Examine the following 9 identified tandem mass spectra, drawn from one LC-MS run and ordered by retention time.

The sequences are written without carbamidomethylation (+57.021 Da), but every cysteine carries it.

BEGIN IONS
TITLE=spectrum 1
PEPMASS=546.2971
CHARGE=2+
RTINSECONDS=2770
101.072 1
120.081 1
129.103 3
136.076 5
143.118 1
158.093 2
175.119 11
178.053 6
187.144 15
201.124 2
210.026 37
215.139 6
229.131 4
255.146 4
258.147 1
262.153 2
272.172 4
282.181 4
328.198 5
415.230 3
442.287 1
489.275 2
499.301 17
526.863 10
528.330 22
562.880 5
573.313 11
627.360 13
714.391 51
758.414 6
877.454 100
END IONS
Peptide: TLYSQGGIPR
Match confidence: confident, 99%
Annotated peaks:
ion	m/z
Imm-Q	101.072
Imm-Y	136.076
y1-NH3	158.093
y1	175.119
a2	187.144
b2	215.139
y2-NH3	255.146
y2	272.172
y5	499.301
y6	627.360
y7	714.391
y8	877.454

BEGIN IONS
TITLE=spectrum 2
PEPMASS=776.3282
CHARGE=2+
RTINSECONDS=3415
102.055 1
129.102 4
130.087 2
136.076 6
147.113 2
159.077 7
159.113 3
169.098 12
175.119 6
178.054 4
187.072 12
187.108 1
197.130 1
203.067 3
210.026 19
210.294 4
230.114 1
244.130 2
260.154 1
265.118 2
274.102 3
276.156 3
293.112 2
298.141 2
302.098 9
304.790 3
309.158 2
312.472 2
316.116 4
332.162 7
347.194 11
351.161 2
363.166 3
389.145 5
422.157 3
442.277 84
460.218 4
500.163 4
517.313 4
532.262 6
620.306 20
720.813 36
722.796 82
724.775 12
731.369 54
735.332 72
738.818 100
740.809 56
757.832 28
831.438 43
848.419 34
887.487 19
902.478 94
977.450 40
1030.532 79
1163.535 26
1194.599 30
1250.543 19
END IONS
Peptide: DADSGEEIDCLAEK
Match confidence: confident, 99%
Annotated peaks:
ion	m/z
Imm-E	102.055
y1-H2O	129.102
y1-NH3	130.087
y1	147.113
a2	159.077
b2	187.072
a3	274.102
y2	276.156
b3	302.098
int GEE	316.116
y3	347.194
y5	620.306
y6	735.332
y7	848.419
y8	977.450
y10	1163.535
y11	1250.543

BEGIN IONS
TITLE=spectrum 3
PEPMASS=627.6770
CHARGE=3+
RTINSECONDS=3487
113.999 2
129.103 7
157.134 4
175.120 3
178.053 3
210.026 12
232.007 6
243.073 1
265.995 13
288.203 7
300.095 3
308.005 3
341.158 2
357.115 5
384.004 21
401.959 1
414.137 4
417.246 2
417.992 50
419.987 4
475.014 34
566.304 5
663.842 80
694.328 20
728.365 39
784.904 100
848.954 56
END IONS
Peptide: AIKLEPNNREVAEELR
Match confidence: probable, 90%
Annotated peaks:
ion	m/z
a2	157.134
y1	175.120
y2	288.203
y3	417.246
y14^3	566.304
y11^2	663.842
y12^2	728.365
y13^2	784.904
y14^2	848.954

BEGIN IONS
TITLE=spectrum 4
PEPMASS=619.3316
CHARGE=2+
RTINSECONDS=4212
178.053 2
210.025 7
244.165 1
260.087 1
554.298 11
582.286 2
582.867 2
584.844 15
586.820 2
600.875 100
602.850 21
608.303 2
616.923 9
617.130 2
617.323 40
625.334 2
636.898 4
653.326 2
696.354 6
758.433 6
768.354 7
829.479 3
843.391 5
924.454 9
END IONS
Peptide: LTVGNQAPYFK
Match confidence: probable, 90%
Annotated peaks:
ion	m/z
y4	554.298
y5-NH3	608.303
y5	625.334
y8	924.454

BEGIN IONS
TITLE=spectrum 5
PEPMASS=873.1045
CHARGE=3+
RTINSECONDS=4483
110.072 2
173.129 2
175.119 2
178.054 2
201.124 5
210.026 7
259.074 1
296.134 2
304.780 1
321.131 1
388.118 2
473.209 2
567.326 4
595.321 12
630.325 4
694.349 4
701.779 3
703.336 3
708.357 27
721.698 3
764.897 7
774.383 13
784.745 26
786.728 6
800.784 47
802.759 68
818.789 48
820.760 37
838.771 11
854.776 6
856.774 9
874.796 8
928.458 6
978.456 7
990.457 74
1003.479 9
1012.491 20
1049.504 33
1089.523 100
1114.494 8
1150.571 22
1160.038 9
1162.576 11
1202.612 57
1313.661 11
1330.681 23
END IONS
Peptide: SLVTGHPEIDTHQIVSEANQQSAR
Match confidence: probable, 90%
Annotated peaks:
ion	m/z
Imm-H	110.072
a2	173.129
y1	175.119
b2	201.124
int TGH	296.134
a6	567.326
b6	595.321
y6	703.336
b13^2	708.357
b14^2	764.897
y7	774.383
y9	990.457
y18-NH3^2	1003.479
y10	1089.523
b11	1150.571
y11	1202.612
y12-NH3	1313.661
y12	1330.681

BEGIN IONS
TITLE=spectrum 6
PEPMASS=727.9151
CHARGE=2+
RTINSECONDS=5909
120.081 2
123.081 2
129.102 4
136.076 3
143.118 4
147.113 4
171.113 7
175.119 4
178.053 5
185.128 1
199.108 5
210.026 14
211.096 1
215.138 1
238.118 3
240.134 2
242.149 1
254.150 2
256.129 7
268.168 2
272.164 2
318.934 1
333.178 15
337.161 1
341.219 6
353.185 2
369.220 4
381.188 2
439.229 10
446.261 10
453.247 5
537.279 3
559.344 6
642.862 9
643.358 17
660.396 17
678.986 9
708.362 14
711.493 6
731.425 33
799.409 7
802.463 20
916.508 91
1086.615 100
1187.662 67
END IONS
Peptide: AVPTGLNAATLIGEK
Match confidence: confident, 99%
Annotated peaks:
ion	m/z
y1-H2O	129.102
a2	143.118
y1	147.113
b2	171.113
int PT	199.108
int TL	215.138
int PTG-H2O	238.118
int PTG	256.129
b3	268.168
y3	333.178
y4	446.261
y5	559.344
y13^2	642.862
y6-NH3	643.358
y6	660.396
y7	731.425
y8	802.463
y9	916.508
y11	1086.615
y12	1187.662

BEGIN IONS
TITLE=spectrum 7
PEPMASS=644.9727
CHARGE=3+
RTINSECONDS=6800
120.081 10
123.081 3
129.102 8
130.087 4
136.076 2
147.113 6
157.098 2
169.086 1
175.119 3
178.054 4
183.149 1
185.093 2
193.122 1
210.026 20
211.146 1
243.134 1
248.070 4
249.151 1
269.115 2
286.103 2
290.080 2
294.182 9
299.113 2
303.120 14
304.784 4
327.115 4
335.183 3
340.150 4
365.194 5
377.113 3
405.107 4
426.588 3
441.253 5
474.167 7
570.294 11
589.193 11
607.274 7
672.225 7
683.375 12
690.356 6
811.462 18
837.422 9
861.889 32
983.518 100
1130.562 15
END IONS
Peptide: IPSCEDTFGDKLEFFK
Match confidence: confident, 99%
Annotated peaks:
ion	m/z
Imm-F	120.081
y1-H2O	129.102
y1-NH3	130.087
y1	147.113
int PS-CO	157.098
a2	183.149
int PS	185.093
b2	211.146
int LE	243.134
int SC	248.070
int CE	290.080
y2	294.182
int SCE	377.113
int CED	405.107
y3	441.253
int PSCE	474.167
y4	570.294
int PSCED	589.193
y5	683.375
y6	811.462
y14^2	861.889
y8	983.518

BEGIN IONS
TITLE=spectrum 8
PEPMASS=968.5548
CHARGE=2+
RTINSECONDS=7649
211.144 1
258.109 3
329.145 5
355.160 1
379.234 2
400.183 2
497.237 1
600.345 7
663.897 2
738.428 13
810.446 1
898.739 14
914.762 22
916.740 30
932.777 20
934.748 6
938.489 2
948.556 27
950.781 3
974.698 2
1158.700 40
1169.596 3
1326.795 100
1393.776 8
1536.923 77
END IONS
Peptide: DAAAAPLPAPLPLPGPAGALR
Match confidence: probable, 90%
Annotated peaks:
ion	m/z
int PL	211.144
b3	258.109
b4	329.145
int APLP	379.234
b5	400.183
b6	497.237
y14^2	663.897
y8	738.428
y10	948.556
y12	1158.700
y14	1326.795
y16	1536.923

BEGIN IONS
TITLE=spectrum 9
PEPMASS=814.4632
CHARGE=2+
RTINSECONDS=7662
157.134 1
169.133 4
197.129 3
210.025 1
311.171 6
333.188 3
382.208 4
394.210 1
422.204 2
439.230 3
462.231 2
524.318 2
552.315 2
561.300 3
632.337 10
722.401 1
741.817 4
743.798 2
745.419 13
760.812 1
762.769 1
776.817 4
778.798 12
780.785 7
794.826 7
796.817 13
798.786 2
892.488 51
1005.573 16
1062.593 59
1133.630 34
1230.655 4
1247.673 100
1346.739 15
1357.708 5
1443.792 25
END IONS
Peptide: AIPVNAGIFLAVEGTR
Match confidence: confident, 99%
Annotated peaks:
ion	m/z
a2	157.134
int PV-CO	169.133
int PV	197.129
int PVN	311.171
y3	333.188
int PVNA	382.208
int PVNAG	439.230
y4	462.231
int PVNAGI	552.315
y5	561.300
y6	632.337
y14^2	722.401
y7	745.419
y8	892.488
y9	1005.573
y10	1062.593
y11	1133.630
y12-NH3	1230.655
y12	1247.673
y13	1346.739
y14	1443.792

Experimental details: The origin of the sample is Chlamydomonas reinhardtii. Lipid droplets were isolated from nitrogen-starved Chlamydomonas reinhardtii wild type and two abhd1 insertional knockout mutants. Label-free proteomics compares the LD protein composition between the mutants and wild type, with three replicates each. The sample: material: isolated lipid droplets; treatment: nitrogen starvation; genotype: abhd1-2 knockout. Enzyme: trypsin. Data were collected on Q Exactive HF.